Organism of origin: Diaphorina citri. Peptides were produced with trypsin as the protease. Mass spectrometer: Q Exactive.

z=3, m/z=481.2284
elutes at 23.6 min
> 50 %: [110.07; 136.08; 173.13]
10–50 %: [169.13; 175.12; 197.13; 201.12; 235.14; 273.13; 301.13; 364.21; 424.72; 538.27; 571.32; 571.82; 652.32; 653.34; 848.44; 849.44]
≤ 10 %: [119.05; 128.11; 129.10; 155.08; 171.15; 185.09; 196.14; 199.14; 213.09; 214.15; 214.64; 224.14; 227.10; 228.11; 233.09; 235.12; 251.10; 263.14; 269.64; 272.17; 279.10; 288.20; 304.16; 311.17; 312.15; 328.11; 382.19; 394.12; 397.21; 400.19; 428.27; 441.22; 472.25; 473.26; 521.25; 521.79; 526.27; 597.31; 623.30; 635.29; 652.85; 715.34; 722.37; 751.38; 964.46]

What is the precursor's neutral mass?
In daltons, 1440.663, from (m/z − 1.00728) × 3.

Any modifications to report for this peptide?
No modifications to list.

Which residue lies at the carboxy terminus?
R (arginine).

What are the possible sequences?
SIYDDPVNPHER
How sure: 99%

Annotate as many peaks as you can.
175.12 → y1
304.16 → y2
441.22 → y3
538.27 → y4
269.64 → y4++
652.32 → y5
751.38 → y6
848.44 → y7
424.72 → y7++
201.12 → b2
521.25 → y4-NH3
635.29 → y5-NH3
173.13 → a2
169.13 → internal-PV-CO
185.09 → internal-DP-CO
197.13 → internal-PV
213.09 → internal-DP
235.12 → internal-PH
251.10 → internal-YD-CO
279.10 → internal-YD
311.17 → internal-PVN
328.11 → internal-DDP
394.12 → internal-YDD
110.07 → Imm-H
136.08 → Imm-Y
849.44 → y7 isotope

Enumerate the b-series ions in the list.
b2.

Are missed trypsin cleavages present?
None.

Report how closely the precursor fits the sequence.
From the calculated m/z, 481.2284, an error of 0.0 ppm follows.